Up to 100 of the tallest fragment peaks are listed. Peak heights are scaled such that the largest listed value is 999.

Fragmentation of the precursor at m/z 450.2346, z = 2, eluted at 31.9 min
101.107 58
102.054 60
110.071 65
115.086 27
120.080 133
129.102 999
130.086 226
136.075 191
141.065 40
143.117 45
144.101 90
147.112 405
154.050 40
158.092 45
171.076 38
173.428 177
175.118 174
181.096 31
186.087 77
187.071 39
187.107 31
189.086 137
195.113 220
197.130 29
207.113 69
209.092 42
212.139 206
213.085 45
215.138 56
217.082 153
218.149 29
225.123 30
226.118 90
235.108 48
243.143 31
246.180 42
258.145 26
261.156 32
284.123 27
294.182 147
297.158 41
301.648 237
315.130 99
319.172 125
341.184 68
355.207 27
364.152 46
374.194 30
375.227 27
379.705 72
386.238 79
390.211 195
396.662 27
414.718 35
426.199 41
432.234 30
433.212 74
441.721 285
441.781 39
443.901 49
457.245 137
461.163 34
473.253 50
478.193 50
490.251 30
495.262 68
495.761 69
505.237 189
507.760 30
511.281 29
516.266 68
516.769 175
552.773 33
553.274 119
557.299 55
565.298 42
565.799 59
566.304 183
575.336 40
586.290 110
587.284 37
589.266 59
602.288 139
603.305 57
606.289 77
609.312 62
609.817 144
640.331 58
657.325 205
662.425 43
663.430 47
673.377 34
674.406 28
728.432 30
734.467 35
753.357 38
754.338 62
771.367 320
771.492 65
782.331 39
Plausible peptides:
* KNAEYFK (confidence 0.99)
Modifications: none
Monoisotopic mass: 898.4549 Da
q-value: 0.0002
From protein: DegT/DnrJ/EryC1/StrS aminotransferase family protein (CLOSTASPAR_01057, C0CVQ4)
Protein positions: 271-277
Organism: [Clostridium] asparagiforme
Measured neutral mass: 898.455 Da
Peak assignments: 101.107 [a1+] | 102.054 [imm. E] | 120.080 [imm. F] | 129.102 [y1-H2O+] | 130.086 [y1-NH3+] | 136.075 [imm. Y] | 147.112 [y1+] | 226.118 [b2-NH3+] | 243.143 [b2+] | 294.182 [y2+] | 297.158 [b3-NH3+] | 315.130 [int(NAE)] | 364.152 [int(AEY)] | 426.199 [b4-NH3+] | 441.721 [precursor-NH3++] | 457.245 [y3+] | 478.193 [int(NAEY)] | 586.290 [y4+] | 589.266 [b5-NH3+] | 606.289 [b5+] | 657.325 [y5+] | 753.357 [b6+] | 754.338 [y6-NH3+] | 771.367 [y6+]

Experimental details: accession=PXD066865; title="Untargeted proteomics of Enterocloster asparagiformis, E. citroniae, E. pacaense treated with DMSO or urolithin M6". Sample conditions: material: cell lysate; treatment: vehicle (DMSO); time: 4 h. Digestion: trypsin. Instrument used: Orbitrap Fusion.